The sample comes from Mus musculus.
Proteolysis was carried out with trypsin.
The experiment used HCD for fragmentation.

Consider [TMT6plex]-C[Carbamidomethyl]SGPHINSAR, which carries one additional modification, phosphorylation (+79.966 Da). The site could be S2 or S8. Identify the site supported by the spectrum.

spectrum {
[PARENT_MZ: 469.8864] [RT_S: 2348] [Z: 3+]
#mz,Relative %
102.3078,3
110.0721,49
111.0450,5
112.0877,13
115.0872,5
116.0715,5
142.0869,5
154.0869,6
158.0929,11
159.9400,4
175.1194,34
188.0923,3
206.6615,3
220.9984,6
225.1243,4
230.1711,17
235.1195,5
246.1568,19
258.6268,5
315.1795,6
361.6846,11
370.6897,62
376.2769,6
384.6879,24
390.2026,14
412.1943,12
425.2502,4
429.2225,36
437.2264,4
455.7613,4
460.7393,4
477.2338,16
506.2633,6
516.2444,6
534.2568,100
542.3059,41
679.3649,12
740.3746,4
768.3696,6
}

The answer is S8, corresponding to [TMT6plex]-C[Carbamidomethyl]SGPHINS[Phospho]AR. For b5(2+) at 384.6879, b2 at 477.2338 and b3 at 534.2568, S8 gives a match and placement on S2 gives none.

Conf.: 0.99
Fragment assignments: 175.1194 (y1 +R), 246.1568 (y2 +A), 390.2026 (b1 +[TMT6plex]-C[Carbamidomethyl]), 477.2338 (b2 +S), 534.2568 (b3 +G), 768.3696 (b5 +PH), 384.6879 (b5(2+)), 158.0929 (y1-NH3), 315.1795 (y3-H3PO4), 429.2225 (y4-H3PO4), 542.3059 (y5-H3PO4), 679.3649 (y6-H3PO4), 460.7393 (y9-H3PO4(2+)), 516.2444 (b3-H2O), 506.2633 (a3), 740.3746 (a5), 437.2264 (precursor-H3PO4(3+)), 235.1195 (int(PH)), 110.0721 (imm H), 112.0877 (imm R-NH3), 230.1711 (whole tag)